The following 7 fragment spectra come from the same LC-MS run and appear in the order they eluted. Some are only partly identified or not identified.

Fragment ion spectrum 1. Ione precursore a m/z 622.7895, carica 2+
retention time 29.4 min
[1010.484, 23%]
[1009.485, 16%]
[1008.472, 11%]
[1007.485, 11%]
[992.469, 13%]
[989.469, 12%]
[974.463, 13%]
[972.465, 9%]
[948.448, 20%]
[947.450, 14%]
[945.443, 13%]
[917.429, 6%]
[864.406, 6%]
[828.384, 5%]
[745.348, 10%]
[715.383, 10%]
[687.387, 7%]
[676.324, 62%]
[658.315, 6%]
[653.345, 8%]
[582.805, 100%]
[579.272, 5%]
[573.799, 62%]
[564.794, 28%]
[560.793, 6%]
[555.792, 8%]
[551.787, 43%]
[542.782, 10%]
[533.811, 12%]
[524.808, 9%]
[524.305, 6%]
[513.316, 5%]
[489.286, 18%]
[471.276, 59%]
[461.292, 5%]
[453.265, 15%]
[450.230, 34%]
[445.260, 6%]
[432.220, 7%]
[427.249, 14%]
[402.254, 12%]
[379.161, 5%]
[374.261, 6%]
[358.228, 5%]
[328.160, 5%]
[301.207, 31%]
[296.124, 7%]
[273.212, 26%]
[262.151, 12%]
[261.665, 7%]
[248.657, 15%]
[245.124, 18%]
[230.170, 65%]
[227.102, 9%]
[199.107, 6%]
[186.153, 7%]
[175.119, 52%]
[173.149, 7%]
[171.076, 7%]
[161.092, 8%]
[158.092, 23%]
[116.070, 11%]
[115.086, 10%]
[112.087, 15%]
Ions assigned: {"y1 +R": 175.119, "y2 +S": 262.151, "y4 +ST": 450.230, "y5 +E": 579.272, "y6 +P": 676.324, "b1 +[TMT6plex]-A": 301.207, "b2 +T": 402.254, "y1-NH3": 158.092, "y2-NH3": 245.124, "y4-H2O": 432.220, "y6-H2O": 658.315, "y7-H3PO4": 745.348, "b3-H3PO4": 471.276, "a1": 273.212, "a2": 374.261, "parent-H3PO4++": 573.799, "immonium R-NH3": 112.087, "intact tag": 230.170}
Putative peptide: [TMT6plex]-ATS[Phospho]PESTSR
P(correct): 0.98
Elemental formula: C44[13C]4H83N13[15N]O22P

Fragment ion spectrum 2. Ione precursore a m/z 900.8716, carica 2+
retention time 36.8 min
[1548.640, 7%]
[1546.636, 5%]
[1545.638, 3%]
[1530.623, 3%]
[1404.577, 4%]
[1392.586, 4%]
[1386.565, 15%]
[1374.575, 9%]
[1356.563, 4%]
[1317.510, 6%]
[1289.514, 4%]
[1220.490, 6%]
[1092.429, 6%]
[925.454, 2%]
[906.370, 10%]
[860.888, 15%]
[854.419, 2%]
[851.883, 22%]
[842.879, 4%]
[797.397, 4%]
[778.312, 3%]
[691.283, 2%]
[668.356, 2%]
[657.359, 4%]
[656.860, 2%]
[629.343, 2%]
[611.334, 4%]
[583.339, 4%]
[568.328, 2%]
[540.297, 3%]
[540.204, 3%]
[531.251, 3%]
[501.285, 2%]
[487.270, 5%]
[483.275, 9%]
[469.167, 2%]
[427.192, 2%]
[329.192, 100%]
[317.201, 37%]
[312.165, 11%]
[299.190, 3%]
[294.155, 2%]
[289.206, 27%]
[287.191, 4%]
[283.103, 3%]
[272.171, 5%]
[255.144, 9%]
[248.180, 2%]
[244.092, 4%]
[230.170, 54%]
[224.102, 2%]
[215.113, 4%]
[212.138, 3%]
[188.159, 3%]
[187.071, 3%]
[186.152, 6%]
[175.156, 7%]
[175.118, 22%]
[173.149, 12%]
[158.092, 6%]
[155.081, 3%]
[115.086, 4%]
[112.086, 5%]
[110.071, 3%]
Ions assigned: {"y1 +R": 175.118, "y2 +P": 272.171, "y3 +G": 329.192, "y5 +SD": 531.251, "y6 +C[Carbamidomethyl]": 691.283, "y7 +S": 778.312, "y9 +GA": 906.370, "y11 +GE": 1092.429, "y13 +GA": 1220.490, "b1 +[TMT6plex]-S": 317.201, "y1-NH3": 158.092, "y2-NH3": 255.144, "y3-NH3": 312.165, "y4-NH3": 427.192, "y14-H3PO4": 1289.514, "y15-H3PO4": 1386.565, "b3-H3PO4": 483.275, "b4-H3PO4": 540.297, "b5-H3PO4": 611.334, "b6-H3PO4": 668.356, "b7-H3PO4": 797.397, "b8-H3PO4": 854.419, "b9-H3PO4": 925.454, "b13-H3PO4": 1374.575, "a1": 289.206, "parent-H3PO4++": 851.883, "int. GP": 155.081, "int. GE": 187.071, "int. GEG": 244.092, "immonium R-NH3": 112.086, "intact tag": 230.170}
Putative peptide: [TMT6plex]-SPS[Phospho]GAGEGASC[Carbamidomethyl]SDGPR
P(correct): 0.85
Not ruled out: [TMT6plex]-S[Phospho]PSGAGEGASC[Carbamidomethyl]SDGPR, probability 0.10
Elemental formula: C64[13C]4H111N21[15N]O31PS
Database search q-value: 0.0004

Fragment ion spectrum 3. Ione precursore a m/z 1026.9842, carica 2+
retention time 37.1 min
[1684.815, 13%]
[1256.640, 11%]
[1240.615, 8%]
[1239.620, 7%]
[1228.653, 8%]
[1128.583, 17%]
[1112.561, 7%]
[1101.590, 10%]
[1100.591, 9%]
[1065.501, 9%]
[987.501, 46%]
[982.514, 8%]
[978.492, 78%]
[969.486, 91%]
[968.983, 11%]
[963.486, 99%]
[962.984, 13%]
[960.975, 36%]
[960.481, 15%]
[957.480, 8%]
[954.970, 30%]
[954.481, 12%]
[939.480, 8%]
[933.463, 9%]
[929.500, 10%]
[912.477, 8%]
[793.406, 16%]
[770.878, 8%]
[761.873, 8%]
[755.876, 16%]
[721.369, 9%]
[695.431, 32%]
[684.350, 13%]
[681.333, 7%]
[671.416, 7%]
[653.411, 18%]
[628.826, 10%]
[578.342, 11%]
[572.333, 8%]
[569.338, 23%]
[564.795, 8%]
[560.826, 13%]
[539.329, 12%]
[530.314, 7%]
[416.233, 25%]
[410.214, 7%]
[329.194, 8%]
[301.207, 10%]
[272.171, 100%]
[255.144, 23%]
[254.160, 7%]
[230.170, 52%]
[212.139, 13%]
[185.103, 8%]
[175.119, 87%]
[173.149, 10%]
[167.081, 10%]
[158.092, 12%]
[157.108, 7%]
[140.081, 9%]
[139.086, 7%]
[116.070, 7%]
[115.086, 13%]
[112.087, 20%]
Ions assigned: {"y1 +R": 175.119, "y2 +P": 272.171, "b1 +[TMT6plex]-A": 301.207, "b2 +D": 416.233, "b3 +R": 572.333, "b8": 1128.583, "b8++": 564.795, "b9 +Q": 1256.640, "b9++": 628.826, "y1-H2O": 157.108, "y1-NH3": 158.092, "y2-H2O": 254.160, "y2-NH3": 255.144, "b4-NH3": 684.350, "b7-NH3": 982.514, "b9-NH3": 1239.620, "b12-NH3++": 755.876, "a8": 1100.591, "a9": 1228.653, "immonium R-NH3": 112.087, "intact tag": 230.170, "a8 isotope": 1101.590, "b9-NH3 isotope": 1240.615}
Putative peptide: [TMT6plex]-ADREVQAEQPSSSS[Phospho]PR
P(correct): 0.70
Not ruled out: [TMT6plex]-ADREVQAEQPSS[Phospho]SSPR, probability 0.05; [TMT6plex]-ADREVQAEQPS[Phospho]SSSPR, probability 0.05

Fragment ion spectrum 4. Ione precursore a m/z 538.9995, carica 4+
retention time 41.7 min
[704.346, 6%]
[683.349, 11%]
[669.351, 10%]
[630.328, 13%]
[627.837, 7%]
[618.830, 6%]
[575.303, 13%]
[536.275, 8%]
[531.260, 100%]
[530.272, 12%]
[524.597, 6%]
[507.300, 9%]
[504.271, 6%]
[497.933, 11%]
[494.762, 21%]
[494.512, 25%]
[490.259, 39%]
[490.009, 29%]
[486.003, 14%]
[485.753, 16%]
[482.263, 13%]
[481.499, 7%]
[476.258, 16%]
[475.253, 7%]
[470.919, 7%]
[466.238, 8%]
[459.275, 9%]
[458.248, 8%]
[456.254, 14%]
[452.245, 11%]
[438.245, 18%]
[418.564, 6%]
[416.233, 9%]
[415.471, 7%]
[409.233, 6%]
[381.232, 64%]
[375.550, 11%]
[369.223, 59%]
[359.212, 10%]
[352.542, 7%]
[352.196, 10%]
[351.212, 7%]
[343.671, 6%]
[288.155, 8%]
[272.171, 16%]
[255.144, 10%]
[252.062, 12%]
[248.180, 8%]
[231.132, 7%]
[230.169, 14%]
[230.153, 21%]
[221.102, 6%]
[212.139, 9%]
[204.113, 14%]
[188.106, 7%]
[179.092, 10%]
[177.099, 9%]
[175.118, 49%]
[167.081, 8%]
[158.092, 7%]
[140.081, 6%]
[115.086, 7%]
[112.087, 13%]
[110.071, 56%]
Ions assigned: {"y1 +R": 175.118, "y2 +P": 272.171, "y3 +P": 369.223, "b1 +[TMT6plex]-E": 359.212, "b2 +G": 416.233, "b3 +D": 531.260, "b4 +V": 630.328, "b7+++ +LRR": 352.542, "y1-NH3": 158.092, "y2-NH3": 255.144, "y3-H2O": 351.212, "y3-NH3": 352.196, "y4-H3PO4": 438.245, "y5-H3PO4": 575.303, "y5-H3PO4++": 288.155, "y6-H3PO4": 704.346, "immonium H": 110.071, "immonium R-NH3": 112.087, "intact tag": 230.169}
Putative peptide: [TMT6plex]-EGDVLRRS[Phospho]EEHS[Phospho]PPR
P(correct): 0.99
Elemental formula: C80[13C]4H140N27[15N]O34P2
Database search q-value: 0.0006

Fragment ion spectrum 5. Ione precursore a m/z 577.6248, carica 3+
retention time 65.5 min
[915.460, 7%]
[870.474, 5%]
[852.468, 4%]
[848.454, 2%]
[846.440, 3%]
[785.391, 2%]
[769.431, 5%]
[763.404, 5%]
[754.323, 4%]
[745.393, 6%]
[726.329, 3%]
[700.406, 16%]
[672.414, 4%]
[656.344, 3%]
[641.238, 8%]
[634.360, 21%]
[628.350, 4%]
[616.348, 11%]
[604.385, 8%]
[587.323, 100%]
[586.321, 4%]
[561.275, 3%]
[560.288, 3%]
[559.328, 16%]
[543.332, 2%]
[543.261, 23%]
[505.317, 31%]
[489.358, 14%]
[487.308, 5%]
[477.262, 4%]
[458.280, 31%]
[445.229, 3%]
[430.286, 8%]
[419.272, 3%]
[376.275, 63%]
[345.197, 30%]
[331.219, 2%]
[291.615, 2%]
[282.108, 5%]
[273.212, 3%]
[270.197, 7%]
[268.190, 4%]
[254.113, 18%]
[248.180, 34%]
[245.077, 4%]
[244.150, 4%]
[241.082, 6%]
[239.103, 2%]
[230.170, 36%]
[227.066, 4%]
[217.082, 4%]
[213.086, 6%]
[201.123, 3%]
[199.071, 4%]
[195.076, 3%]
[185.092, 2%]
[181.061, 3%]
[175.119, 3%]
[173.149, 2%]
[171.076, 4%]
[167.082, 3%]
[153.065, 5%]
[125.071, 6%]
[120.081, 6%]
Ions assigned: {"y1 +K[TMT6plex]": 376.275, "y2 +E": 505.317, "y3 +E": 634.360, "y4 +E": 763.404, "b1 +[TMT6plex]-D": 345.197, "b2 +I": 458.280, "b3 +E": 587.323, "b4 +I": 700.406, "y2-H2O": 487.308, "y3-H2O": 616.348, "y4-H2O": 745.393, "y5-H2O": 846.440, "b5-H3PO4": 769.431, "b6-H3PO4": 870.474, "a2": 430.286, "a3": 559.328, "a4": 672.414, "intact tag": 230.170}
Putative peptide: [TMT6plex]-DIEIS[Phospho]TEEEK[TMT6plex]
P(correct): 0.70
Not ruled out: [TMT6plex]-DIEIST[Phospho]EEEK[TMT6plex], probability 0.20

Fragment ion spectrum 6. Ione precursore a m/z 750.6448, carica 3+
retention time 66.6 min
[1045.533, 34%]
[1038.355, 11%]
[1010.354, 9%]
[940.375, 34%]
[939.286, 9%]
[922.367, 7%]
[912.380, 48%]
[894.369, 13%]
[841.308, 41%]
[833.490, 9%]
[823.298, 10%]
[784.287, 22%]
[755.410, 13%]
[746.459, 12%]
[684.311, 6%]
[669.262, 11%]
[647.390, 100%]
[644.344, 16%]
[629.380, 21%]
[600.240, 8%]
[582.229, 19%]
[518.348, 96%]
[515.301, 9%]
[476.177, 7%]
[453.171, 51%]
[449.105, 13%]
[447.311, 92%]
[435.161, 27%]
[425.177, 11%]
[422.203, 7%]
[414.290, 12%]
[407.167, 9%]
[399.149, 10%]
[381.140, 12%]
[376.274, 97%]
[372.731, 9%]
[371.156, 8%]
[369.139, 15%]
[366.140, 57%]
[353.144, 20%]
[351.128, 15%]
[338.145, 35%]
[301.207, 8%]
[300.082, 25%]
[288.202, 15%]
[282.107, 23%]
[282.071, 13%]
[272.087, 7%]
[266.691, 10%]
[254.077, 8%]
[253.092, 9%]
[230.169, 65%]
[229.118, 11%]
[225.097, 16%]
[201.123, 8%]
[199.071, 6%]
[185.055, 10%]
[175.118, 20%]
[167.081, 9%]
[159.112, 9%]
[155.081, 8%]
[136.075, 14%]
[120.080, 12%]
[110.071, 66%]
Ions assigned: {"y1 +K[TMT6plex]": 376.274, "y2 +A": 447.311, "y3 +A": 518.348, "y4 +E": 647.390, "y5 +V": 746.459, "y6 +S": 833.490, "b3 +[Acetyl]-ADH": 366.140, "b4 +S": 453.171, "b5 +F": 600.240, "b8 +S[Phospho]DG": 939.286, "b9 +V": 1038.355, "y4-H2O": 629.380, "b4-H2O": 435.161, "b5-H2O": 582.229, "b6-H3PO4": 669.262, "b7-H3PO4": 784.287, "b8-H3PO4": 841.308, "b9-H3PO4": 940.375, "a3": 338.145, "a4": 425.177, "a9": 1010.354, "int. VE-CO": 201.123, "int. HS": 225.097, "int. VE": 229.118, "int. DH": 253.092, "immonium H": 110.071, "immonium F": 120.080, "intact tag": 230.169}
Putative peptide: [Acetyl]-ADHSFS[Phospho]DGVPS[Phospho]DSVEAAK[TMT6plex]
P(correct): 0.95
Elemental formula: C86[13C]4H139N22[15N]O40P2
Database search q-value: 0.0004

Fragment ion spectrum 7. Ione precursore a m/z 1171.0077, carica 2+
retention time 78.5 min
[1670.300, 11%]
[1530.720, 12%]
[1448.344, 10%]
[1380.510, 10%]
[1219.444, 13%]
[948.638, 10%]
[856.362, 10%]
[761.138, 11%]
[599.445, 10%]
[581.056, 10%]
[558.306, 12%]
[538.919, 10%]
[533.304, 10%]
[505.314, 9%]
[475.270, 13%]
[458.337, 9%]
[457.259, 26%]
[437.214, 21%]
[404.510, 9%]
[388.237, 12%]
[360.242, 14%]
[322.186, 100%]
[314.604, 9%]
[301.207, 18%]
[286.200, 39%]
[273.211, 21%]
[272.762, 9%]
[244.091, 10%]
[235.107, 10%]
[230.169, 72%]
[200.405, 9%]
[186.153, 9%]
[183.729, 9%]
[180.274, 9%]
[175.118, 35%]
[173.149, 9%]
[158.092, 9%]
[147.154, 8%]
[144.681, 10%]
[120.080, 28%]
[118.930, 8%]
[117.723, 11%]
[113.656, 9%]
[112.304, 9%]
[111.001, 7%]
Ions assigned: {"y1 +R": 175.118, "y2 +F": 322.186, "y3 +D": 437.214, "b1 +[TMT6plex]-A": 301.207, "b2 +S": 388.237, "b3 +S": 475.270, "y1-NH3": 158.092, "b3-H2O": 457.259, "b4-H3PO4": 558.306, "a1": 273.211, "a2": 360.242, "immonium F": 120.080, "intact tag": 230.169}
Putative peptide: [TMT6plex]-ASST[Phospho]PSSETQEEFVDDFR
P(correct): 0.60
Not ruled out: [TMT6plex]-ASSTPS[Phospho]SETQEEFVDDFR, probability 0.10; [TMT6plex]-ASSTPSS[Phospho]ETQEEFVDDFR, probability 0.10; [TMT6plex]-ASSTPSSET[Phospho]QEEFVDDFR, probability 0.05

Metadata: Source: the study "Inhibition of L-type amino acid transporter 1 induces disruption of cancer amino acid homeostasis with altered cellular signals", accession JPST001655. organism=Homo sapiens. Phosphoproteomics of three human biliary tract cancer cell lines treated briefly with the LAT1 inhibitor JPH203 versus untreated controls. Cells were treated for 15 or 30 minutes to find immediate phosphorylation signaling changes. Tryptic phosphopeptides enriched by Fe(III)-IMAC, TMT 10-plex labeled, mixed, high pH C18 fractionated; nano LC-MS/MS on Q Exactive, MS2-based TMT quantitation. Recorded for this sample: material: biliary tract cancer cells; strain: KKU-100; time: 15 min; extract: Fe(III)-IMAC phosphopeptide enrichment. The proteins were cleaved with trypsin. Instrument = Q Exactive.